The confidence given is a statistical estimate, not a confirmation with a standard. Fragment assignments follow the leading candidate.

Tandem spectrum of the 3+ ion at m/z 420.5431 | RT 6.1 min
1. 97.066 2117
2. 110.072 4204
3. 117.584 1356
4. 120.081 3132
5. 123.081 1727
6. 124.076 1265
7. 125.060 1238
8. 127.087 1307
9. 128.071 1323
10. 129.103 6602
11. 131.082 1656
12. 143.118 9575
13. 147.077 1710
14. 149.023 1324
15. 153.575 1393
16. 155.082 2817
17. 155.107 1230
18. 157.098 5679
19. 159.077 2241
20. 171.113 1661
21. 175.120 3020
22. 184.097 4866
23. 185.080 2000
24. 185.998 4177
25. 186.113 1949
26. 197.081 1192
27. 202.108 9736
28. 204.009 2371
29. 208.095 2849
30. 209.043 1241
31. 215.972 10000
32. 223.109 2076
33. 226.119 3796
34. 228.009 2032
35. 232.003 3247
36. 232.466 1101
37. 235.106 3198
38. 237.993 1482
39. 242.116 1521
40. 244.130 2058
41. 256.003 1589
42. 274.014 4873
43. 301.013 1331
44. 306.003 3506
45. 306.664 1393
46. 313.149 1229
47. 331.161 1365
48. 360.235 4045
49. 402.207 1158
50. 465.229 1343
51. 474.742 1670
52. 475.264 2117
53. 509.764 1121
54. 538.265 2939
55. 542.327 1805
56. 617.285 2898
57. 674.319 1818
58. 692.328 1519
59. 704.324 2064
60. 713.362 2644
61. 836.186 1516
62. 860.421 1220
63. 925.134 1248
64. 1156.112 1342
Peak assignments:
175.120,y_1
360.235,y_3
475.264,y_4
306.664,y_5²⁺
713.362,y_6
860.421,y_7
509.764,y_9²⁺
538.265,y_10²⁺
242.116,b_3
313.149,b_4
465.229,y_8-H2O²⁺
157.098,a_2
226.119,int PGA
110.072,immonium H
120.081,immonium F
Suggested sequence: SPGASFTHDKGR, 99%
Chemical formula: C53H82N18O18
Precursor mass error: +1.6 ppm
Intensity explained: 24%
Cleavages seen: 9 of 11
From protein: DNA-directed RNA polymerase subunit beta (rpoB, A0A0K2GAJ6)
Protein positions: 158-169
Organism: Nitrospira moscoviensis

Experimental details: The sample under study is from Nitrospira moscoviensis. Enzyme used for proteolysis: trypsin. What were the spectra measured on? Q Exactive.